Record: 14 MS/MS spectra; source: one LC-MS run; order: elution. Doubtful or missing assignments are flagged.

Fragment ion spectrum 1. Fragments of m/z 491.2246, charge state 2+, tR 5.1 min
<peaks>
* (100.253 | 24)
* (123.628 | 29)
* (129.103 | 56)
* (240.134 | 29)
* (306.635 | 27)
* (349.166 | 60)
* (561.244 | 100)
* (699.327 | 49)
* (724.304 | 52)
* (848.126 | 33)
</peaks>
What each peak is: 349.17: y2 +C(+71.04)R; 561.24: y4 +PD; 724.30: y5 +Y; 240.13: b2-H2O
First choice: EKYPDC(+71.04)R
Probability: 75%

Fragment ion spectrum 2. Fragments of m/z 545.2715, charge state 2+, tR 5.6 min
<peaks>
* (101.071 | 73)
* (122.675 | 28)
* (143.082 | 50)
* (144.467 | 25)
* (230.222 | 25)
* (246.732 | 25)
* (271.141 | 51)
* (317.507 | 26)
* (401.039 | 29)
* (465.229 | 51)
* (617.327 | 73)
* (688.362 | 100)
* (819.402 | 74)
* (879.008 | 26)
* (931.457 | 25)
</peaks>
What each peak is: 617.33: y6; 688.36: y7 +A; 819.40: y8 +M; 143.08: b2 +AA; 271.14: b3 +Q; 465.23: y9-H2O++; 101.07: imm. Q
First choice: AAQMAAEQAAK
Probability: 90%

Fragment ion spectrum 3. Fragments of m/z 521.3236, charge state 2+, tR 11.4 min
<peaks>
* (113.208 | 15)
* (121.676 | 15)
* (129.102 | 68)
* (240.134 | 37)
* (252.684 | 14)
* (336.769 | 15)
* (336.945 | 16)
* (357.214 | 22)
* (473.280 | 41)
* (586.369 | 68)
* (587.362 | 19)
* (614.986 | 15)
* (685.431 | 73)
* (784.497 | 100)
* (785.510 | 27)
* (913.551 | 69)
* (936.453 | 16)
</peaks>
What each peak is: 473.28: y5; 586.37: y6 +L; 685.43: y7 +V; 784.50: y8 +V; 913.55: y9 +E; 357.21: b3 +KEV; 240.13: b2-H2O
First choice: KEVVLAGAVR
Probability: 99%

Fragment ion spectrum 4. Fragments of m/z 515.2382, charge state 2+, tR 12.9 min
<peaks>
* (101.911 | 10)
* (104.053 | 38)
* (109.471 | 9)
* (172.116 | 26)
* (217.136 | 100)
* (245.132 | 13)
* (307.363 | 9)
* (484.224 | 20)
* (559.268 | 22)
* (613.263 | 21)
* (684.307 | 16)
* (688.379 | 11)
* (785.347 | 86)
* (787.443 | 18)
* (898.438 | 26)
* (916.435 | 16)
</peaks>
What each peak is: 484.22: y3 +C(+71.04)YK; 613.26: y4 +E; 684.31: y5 +A; 785.35: y6 +T; 898.44: y7 +L; 245.13: b2 +ML; 217.14: a2; 104.05: imm. M
First choice: MLTAEC(+71.04)YK
Probability: 75%

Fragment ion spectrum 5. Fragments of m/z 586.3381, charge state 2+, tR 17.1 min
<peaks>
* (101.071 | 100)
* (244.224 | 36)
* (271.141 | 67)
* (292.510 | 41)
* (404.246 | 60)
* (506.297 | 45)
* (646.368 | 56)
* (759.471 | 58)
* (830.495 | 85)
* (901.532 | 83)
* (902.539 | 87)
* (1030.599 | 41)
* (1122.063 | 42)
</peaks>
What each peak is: 404.25: y3 +KEK; 646.37: y5 +EI; 759.47: y6 +L; 830.50: y7 +A; 901.53: y8 +A; 271.14: b3 +AAQ; 506.30: y9-H2O++; 101.07: imm. Q; 902.54: y8 13C
First choice: AAQAALEIKEK
Probability: 99%

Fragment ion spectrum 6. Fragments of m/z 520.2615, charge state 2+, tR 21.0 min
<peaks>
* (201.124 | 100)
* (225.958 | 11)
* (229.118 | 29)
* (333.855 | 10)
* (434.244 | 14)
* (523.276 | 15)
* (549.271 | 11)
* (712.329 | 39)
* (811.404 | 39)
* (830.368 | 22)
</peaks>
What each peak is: 434.24: y3 +C(+71.04)LK; 549.27: y4 +D; 712.33: y5 +Y; 811.40: y6 +V; 229.12: b2 +DI; 201.12: a2
First choice: DIVYDC(+71.04)LK
Probability: 75%

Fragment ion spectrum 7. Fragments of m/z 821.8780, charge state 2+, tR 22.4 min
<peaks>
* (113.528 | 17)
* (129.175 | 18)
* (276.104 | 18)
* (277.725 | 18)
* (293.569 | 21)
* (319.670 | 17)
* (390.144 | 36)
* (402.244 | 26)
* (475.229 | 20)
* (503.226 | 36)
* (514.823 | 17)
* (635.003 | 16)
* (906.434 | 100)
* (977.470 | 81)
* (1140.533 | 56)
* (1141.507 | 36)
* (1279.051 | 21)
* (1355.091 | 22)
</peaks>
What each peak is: 402.24: y4; 906.43: y8; 977.47: y9 +A; 1140.53: y10 +Y; 276.10: b2 +C(+71.04)T; 390.14: b3 +N; 503.23: b4 +L
First choice: C(+71.04)TNLYAPEYDGGIR
Probability: 40%

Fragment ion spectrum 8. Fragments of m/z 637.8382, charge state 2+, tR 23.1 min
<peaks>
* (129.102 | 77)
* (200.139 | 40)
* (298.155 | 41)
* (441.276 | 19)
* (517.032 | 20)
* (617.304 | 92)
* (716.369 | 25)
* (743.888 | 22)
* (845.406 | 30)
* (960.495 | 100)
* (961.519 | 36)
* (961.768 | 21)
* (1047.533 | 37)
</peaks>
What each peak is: 617.30: y5; 716.37: y6 +V; 960.50: y8 +PF; 129.10: y1-H2O; 298.16: b2-NH3
First choice: KWPFVPAC(+71.04)QK
Probability: 35%

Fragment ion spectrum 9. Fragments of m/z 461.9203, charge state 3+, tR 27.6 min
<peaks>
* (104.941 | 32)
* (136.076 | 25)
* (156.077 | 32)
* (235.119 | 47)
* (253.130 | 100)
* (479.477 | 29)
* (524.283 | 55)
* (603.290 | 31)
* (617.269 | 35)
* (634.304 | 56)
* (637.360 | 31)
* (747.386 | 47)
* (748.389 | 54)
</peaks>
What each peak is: 156.08: y1 +H; 253.13: y2 +P; 524.28: y5 +GIT; 634.30: b5; 747.39: b6 +I; 235.12: y2-H2O; 617.27: b5-NH3; 136.08: imm. Y
First choice: KPMYNILGITPH
Probability: 90%

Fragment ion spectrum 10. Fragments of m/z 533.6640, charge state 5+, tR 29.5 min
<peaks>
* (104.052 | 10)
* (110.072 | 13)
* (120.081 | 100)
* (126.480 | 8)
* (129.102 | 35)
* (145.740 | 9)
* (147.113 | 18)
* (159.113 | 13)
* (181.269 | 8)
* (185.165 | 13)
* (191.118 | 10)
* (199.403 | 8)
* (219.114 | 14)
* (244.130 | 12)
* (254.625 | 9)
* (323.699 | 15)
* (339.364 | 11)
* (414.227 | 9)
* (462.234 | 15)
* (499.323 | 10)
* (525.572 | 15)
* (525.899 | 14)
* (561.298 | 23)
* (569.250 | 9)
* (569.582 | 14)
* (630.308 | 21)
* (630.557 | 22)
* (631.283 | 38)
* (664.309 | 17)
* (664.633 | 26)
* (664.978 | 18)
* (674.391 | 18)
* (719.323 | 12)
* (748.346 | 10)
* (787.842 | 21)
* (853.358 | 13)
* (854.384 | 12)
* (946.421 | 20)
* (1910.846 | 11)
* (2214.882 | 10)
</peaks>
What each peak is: 147.11: y1 +K; 719.32: y12++; 787.84: y13++ +H; 525.57: y13+++; 853.36: y14++ +M; 569.25: y14+++; 946.42: y16++ +SV; 631.28: y16+++; 664.31: y17+++ +V; 219.11: b2 +FA; 462.23: b4 +DK; 561.30: b5 +V; 674.39: b6 +I; 129.10: y1-H2O; 191.12: a2; 244.13: int DK; 104.05: imm. M; 110.07: imm. H; 120.08: imm. F; 569.58: y14+++ 13C
First choice: FADKVIVSVMHEEGKMDC(+71.04)NEIAK
Probability: 35%

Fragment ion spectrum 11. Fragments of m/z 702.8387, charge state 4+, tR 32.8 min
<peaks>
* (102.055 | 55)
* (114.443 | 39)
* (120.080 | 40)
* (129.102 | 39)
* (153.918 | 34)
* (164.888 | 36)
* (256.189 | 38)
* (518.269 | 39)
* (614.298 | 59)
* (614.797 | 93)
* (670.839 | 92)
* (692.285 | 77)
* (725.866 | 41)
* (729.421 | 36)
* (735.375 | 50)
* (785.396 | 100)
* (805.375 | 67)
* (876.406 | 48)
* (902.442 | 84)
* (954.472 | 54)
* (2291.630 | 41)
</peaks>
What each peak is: 954.47: y8; 614.30: y10++ +C(+71.04)V; 670.84: y11++ +I; 785.40: y13++ +TQ; 902.44: y15++ +SF; 692.29: b6; 805.38: b7 +I; 876.41: b8 +A; 518.27: y9-H2O++; 725.87: y12-H2O++; 102.06: imm. E; 120.08: imm. F
First choice: KEGFDDIAESFTQIC(+71.04)VAEKAHENR
Probability: 40%

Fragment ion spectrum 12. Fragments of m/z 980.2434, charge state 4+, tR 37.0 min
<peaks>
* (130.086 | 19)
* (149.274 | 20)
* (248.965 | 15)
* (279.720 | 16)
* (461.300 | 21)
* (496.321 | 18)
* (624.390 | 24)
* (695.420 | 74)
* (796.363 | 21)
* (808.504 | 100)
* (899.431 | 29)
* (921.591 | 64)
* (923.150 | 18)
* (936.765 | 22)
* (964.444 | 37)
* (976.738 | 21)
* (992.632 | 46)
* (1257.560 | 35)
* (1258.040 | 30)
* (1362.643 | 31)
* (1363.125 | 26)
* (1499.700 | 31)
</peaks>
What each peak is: nothing assigned
First choice: no peptide assigned

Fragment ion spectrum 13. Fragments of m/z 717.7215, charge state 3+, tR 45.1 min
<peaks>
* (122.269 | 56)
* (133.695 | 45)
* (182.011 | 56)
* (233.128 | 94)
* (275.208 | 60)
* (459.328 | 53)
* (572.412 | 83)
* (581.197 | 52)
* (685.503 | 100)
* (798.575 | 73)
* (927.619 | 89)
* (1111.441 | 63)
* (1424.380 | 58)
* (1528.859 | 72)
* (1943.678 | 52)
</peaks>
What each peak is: 275.21: y2 +KK; 459.33: y4 +LA; 572.41: y5 +L; 685.50: y6 +L; 798.58: y7 +L; 927.62: y8 +E; 1528.86: y15; 1111.44: b11; 233.13: a2
First choice: PYSFQGMGADGLELLLLAKK
Probability: 90%

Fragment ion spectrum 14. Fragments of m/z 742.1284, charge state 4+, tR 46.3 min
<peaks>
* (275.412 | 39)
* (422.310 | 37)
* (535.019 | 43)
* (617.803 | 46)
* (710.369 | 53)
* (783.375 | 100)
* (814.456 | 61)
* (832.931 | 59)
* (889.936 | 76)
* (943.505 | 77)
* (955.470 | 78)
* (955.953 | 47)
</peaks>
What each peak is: 814.46: y8; 943.51: y9 +E; 783.38: b15++; 832.93: b16++ +V; 889.94: b17++ +N; 955.47: b18++ +M; 710.37: b7-H2O
First choice: KKEN(+0.98)GIGFNAATGEFVNMIEAGIIDPTK
Probability: 40%
Close rivals: KKENGIGFN(+0.98)AATGEFVNMIEAGIIDPTK (5%)
The site of the modification is ambiguous.

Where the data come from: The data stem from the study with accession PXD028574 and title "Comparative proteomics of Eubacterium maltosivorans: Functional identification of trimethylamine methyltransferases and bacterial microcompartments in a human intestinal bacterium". The specimen is from Eubacterium maltosivorans. Experimental condition: material: cells; medium: basal medium with 2.5 g/L peptone and 2.5 g/L yeast extract; treatment: carnitine; dose: 20 mM; time: late exponential phase. The digestion used trypsin. Acquired on Orbitrap Exploris 480 with HCD.